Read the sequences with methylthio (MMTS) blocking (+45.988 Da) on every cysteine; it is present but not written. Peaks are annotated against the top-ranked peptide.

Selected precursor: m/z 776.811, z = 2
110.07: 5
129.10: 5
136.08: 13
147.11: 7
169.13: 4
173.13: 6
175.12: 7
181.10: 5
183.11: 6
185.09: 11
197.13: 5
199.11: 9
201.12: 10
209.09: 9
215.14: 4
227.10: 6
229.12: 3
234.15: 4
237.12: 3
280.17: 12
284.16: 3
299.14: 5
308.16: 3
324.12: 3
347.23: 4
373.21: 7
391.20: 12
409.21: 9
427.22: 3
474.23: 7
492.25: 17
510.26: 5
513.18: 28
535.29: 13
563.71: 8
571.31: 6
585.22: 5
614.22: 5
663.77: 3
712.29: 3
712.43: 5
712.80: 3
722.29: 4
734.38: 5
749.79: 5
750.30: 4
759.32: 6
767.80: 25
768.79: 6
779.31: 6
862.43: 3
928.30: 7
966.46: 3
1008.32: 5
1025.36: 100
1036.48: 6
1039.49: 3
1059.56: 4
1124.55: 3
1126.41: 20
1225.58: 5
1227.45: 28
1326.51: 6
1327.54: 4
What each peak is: {"175.12": "y1", "324.12": "y2", "585.22": "y4", "722.29": "y5", "779.31": "y6", "928.30": "y7", "1025.36": "y8", "513.18": "y8^2", "1126.41": "y9", "563.71": "y9^2", "1227.45": "y10", "614.22": "y10^2", "1326.51": "y11", "663.77": "y11^2", "712.29": "y12^2", "227.10": "b2", "427.22": "b4", "1008.32": "y8-NH3", "209.09": "b2-H2O", "308.16": "b3-H2O", "409.21": "b4-H2O", "510.26": "b5-H2O", "199.11": "a2", "767.80": "prec-H2O^2", "169.13": "PV-CO internal", "173.13": "VT-CO internal", "183.11": "VT-H2O internal", "197.13": "PV internal", "201.12": "VT internal", "110.07": "imm. H", "712.80": "y12^2 iso1"}
Assignment: EPVTTPCGHNFCR
Probability correct: 99%
Elemental formula: C63H97N19O19S4 | Monoisotopic mass: 1551.6091 Da | Share of listed intensity explained: 63% | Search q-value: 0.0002 | Protein match: E3 ubiquitin/ISG15 ligase TRIM25 (Trim25, Q6P7B3) | Measured neutral mass: 1551.607 Da | Order not fixed by the main ion series: N10-F11

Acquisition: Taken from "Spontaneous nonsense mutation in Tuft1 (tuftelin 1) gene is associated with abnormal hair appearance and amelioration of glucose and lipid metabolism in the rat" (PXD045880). The material is from Rattus norvegicus. Liver powder solubilised in 1% SDS, reduced with TCEP, alkylated with MMTS, SP4 cleanup, Lys-C/trypsin digestion, C18 desalting; 50 cm C18 nanoLC, 120 min gradient, Orbitrap Exploris 480 DDA with FAIMS (-40/-60 V). Peptides were produced with trypsin as the protease. Instrument: Orbitrap Exploris 480 (fragmentation by HCD).